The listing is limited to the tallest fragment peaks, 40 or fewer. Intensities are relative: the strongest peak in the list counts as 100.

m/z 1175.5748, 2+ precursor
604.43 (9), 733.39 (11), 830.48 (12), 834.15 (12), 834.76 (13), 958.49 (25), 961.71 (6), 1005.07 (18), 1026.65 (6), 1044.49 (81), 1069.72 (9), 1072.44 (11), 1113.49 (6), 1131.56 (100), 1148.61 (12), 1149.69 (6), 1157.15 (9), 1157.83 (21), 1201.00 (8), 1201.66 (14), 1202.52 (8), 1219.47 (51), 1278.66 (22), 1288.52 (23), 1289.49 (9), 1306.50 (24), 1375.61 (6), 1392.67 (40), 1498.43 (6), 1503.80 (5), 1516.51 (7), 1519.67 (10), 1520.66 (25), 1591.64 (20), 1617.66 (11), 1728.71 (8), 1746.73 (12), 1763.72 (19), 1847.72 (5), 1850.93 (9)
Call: VIESASGDAQNFSPLTETELNK
Posterior probability: 99%
Molecular formula: C100H160N26O39 | Precursor mass error: +0.6 ppm | Matched intensity: 86% | Cleavages seen: 15 of 21 | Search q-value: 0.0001 | Observed mass: 2349.135 Da
Assigned peaks:
m/z 604.43: y(5)
m/z 733.39: y(6)
m/z 830.48: b(9)
m/z 834.15: y(7)
m/z 958.49: b(10)
m/z 961.71: y(18)++
m/z 1005.07: y(19)++
m/z 1026.65: y(9)-H2O
m/z 1044.49: y(9)
m/z 1069.72: y(20)++
m/z 1072.44: b(11)
m/z 1113.49: y(10)-H2O
m/z 1131.56: y(10)
m/z 1201.66: b(12)-H2O
m/z 1219.47: b(12)
m/z 1278.66: y(11)
m/z 1288.52: b(13)-H2O
m/z 1306.50: b(13)
m/z 1392.67: y(12)
m/z 1498.43: b(15)-H2O
m/z 1503.80: y(13)-NH3
m/z 1516.51: b(15)
m/z 1520.66: y(13)
m/z 1591.64: y(14)
m/z 1617.66: b(16)
m/z 1728.71: b(17)-H2O
m/z 1746.73: b(17)
m/z 1763.72: y(16)
m/z 1847.72: b(18)
m/z 1850.93: y(17)

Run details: The study covers Bathymodiolus thermophilus and Bathymodiolus azoricus. Conditions of this sample: material: gill tissue. Proteolysis was carried out with trypsin. Fragment m/z values are accurate only to about 0.5.